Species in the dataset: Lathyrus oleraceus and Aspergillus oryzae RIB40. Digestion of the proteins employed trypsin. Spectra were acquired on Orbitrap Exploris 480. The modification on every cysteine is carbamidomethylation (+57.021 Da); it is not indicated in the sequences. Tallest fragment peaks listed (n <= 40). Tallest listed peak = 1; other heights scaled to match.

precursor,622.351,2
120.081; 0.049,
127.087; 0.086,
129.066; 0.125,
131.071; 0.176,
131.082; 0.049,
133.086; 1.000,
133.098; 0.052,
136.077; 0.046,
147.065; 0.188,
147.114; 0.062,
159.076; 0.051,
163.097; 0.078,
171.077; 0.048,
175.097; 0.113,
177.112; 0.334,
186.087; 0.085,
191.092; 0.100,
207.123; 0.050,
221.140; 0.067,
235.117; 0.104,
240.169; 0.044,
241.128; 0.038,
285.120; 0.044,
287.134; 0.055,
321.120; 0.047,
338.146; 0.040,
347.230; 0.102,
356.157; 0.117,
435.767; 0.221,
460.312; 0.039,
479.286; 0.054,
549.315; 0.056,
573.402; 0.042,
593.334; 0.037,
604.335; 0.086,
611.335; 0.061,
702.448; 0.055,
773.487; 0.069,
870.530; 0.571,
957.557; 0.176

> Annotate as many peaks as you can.
147.114 y(1) +K, 347.230 y(3) +SI, 460.312 y(4) +L, 573.402 y(5) +L, 702.448 y(6) +E, 773.487 y(7) +A, 870.530 y(8) +P, 435.767 y(8)^2+, 957.557 y(9) +S, 479.286 y(9)^2+, 129.066 b(2) +AG, 186.087 b(3) +G, 287.134 b(4) +T, 549.315 y(11)-H2O^2+, 356.157 b(5)-H2O

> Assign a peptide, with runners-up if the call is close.
AGGTSPAELLSIK
How sure: secure
Next best: n/a

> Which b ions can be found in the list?
b2, b3 and b4.

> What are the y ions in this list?
y1, y3, y4, y5, y6, y7, y8 and y9.

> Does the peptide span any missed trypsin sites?
Zero missed sites.